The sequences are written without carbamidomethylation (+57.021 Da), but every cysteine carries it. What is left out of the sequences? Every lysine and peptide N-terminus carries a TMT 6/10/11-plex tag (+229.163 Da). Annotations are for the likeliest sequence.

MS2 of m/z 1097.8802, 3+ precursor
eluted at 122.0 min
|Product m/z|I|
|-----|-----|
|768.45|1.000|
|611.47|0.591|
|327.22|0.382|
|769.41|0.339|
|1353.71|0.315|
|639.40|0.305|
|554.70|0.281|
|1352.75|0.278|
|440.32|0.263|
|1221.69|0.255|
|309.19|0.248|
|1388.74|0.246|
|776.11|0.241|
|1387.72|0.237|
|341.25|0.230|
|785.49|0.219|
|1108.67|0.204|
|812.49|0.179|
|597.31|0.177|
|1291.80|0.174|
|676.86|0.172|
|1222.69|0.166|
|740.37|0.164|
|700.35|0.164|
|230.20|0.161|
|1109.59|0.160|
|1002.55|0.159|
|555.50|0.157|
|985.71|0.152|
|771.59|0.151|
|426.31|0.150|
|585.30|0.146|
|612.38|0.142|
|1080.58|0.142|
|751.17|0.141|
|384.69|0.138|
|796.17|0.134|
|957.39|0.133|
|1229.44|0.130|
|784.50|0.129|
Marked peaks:
* 785.49 = y7
* 1387.72 = y13
* 751.17 = y14²⁺
* 1002.55 = y27³⁺
* 639.40 = b4
* 768.45 = b5
* 384.69 = b5²⁺
* 1108.67 = b8
* 1221.69 = b9
* 1352.75 = b10
* 676.86 = b10²⁺
* 776.11 = b12²⁺
* 611.47 = b9²⁺ or a4
* 1080.58 = b18²⁺ or a8
* 769.41 = b5 M+1
* 1109.59 = b8 M+1
* 1222.69 = b9 M+1
* 1388.74 = y13 M+1
Suggested sequence: GQSHEPENLMPTQIIPGTALYNIGDMVH (90%)
PTMs: only the fixed ones | Share of listed intensity explained: 55% | Cleavages seen: 10 of 27 | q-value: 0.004 | Species: Homo sapiens | Termini: one end was not made by the enzyme

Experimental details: Organism(s): Homo sapiens. Protein digestion was performed with trypsin. The spectra come from Orbitrap Fusion, and fragmentation was by HCD. Fragment tolerance: 0.5 m/z.